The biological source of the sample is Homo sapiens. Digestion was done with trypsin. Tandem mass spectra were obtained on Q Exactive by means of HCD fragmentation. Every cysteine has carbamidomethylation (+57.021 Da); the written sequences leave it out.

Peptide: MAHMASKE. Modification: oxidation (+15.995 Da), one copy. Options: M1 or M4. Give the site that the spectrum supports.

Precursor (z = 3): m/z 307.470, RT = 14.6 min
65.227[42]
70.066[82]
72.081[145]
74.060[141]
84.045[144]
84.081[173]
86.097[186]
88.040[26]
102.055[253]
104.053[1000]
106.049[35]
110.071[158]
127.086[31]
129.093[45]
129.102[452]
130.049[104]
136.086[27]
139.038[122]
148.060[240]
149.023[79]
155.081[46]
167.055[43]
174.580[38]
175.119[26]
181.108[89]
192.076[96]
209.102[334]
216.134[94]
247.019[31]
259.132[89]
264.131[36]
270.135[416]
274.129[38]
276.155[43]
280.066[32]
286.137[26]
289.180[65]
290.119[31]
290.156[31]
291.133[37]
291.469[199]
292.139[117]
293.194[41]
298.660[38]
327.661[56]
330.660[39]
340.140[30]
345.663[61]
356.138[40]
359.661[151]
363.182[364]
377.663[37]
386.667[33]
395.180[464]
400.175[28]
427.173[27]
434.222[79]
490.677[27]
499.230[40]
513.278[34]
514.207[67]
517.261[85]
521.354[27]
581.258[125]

Placement on M4 fits y6²⁺ at 359.661, y7²⁺ at 395.180 and y5 at 581.258; placement on M1 does not. The site of modification is M4; the peptide is MAHM[Oxidation]ASKE.

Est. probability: 99%
Labelled peaks: 84.045 (imm E-H2O) | 84.081 (imm K-NH3) | 102.055 (imm E) | 104.053 (imm M) | 110.071 (imm H) | 130.049 (y1-H2O) | 148.060 (y1) | 209.102 (y4-NH3²⁺) | 216.134 (internal SK) | 259.132 (y5-CH4SO²⁺) | 276.155 (y2) | 286.137 (prec-CH4SO³⁺) | 291.133 (y5²⁺) | 327.661 (y6-CH4SO²⁺) | 340.140 (b3) | 356.138 (internal AHM[Oxidation]) | 359.661 (y6²⁺) | 363.182 (y3) | 386.667 (y7-NH3²⁺) | 395.180 (y7²⁺) | 427.173 (internal AHM[Oxidation]A) | 434.222 (y4) | 517.261 (y5-CH4SO) | 581.258 (y5)